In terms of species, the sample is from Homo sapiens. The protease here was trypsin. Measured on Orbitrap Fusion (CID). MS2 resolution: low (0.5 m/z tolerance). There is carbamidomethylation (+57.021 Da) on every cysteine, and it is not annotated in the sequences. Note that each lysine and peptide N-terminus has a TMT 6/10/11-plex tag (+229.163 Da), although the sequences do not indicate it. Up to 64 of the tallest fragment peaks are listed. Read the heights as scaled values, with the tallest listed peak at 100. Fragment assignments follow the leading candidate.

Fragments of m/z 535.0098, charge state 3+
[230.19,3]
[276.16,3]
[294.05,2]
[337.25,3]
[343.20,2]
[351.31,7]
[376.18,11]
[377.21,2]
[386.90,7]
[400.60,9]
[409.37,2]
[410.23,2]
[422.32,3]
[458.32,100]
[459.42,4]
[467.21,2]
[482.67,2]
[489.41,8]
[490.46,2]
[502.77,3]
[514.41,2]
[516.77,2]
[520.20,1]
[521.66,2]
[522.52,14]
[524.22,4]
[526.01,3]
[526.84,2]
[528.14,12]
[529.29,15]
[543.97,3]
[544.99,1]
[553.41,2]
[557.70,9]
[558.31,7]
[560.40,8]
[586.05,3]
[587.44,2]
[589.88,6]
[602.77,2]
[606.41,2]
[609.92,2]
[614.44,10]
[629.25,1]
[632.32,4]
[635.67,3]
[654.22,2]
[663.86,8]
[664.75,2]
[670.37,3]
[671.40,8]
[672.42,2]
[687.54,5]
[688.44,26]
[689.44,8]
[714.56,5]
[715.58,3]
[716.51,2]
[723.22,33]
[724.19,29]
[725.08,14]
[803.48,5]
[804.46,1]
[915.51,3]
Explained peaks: 458.32 = b4^2 | 688.44 = y4 | 529.29 = p-18^3 | 522.52 = b5^2 | 376.18 = y1 | 614.44 = b7^2 | 400.60 = b3^2 | 557.70 = b6^2 | 689.44 = y4 13C | 560.40 = y3 | 489.41 = y2 | 803.48 = y5 | 915.51 = b4 | 490.46 = y2 13C | 377.21 = y1 13C | 587.44 = b1 | 804.46 = y5 13C
Match: KNVDQAIK - very strong
Modifications: only the fixed ones
Theoretical neutral mass: 1602.0073 Da
Share of listed intensity explained: 50%
Protein: Microtubule-actin cross-linking factor 1, isoforms 6/7 (MACF1, O94854)
Precursor neutral mass: 1602.008 Da
Order not shown by the fragments: N2-V3